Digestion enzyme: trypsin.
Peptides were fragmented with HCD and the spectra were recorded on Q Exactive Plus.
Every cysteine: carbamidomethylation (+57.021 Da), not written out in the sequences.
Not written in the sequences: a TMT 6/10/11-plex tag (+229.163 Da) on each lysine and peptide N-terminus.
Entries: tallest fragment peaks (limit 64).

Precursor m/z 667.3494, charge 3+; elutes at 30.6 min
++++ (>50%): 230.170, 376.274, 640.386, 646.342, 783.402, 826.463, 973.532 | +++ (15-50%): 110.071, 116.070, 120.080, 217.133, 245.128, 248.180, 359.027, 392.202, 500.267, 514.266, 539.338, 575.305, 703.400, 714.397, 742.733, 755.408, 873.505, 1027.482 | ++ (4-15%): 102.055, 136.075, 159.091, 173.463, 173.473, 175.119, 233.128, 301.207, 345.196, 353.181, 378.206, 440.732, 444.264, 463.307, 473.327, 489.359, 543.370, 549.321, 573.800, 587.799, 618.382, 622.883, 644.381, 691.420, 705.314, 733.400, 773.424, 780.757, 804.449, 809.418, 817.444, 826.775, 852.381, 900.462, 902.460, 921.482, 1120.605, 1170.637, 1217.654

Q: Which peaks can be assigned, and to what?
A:
* 376.27 = y1 +K
* 539.34 = y2 +Y
* 640.39 = y3 +T
* 826.46 = y4 +W
* 973.53 = y5 +F
* 1120.61 = y6 +F
* 1217.65 = y7 +P
* 345.20 = b1 +D
* 444.26 = b2 +V
* 575.31 = b3 +M
* 646.34 = b4 +A
* 783.40 = b5 +H
* 392.20 = b5++
* 440.73 = b6++ +P
* 514.27 = b7++ +F
* 587.80 = b8++ +F
* 755.41 = a5
* 217.13 = PF-CO internal
* 245.13 = PF internal
* 110.07 = H immonium
* 120.08 = F immonium
* 136.08 = Y immonium
* 159.09 = W immonium
* 230.17 = tag ion

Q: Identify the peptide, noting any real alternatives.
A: DVMAHPFFWTYK [90%]

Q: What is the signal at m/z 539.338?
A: m/z 539.338, ion y2, the last 2 residues (YK), charge 1+.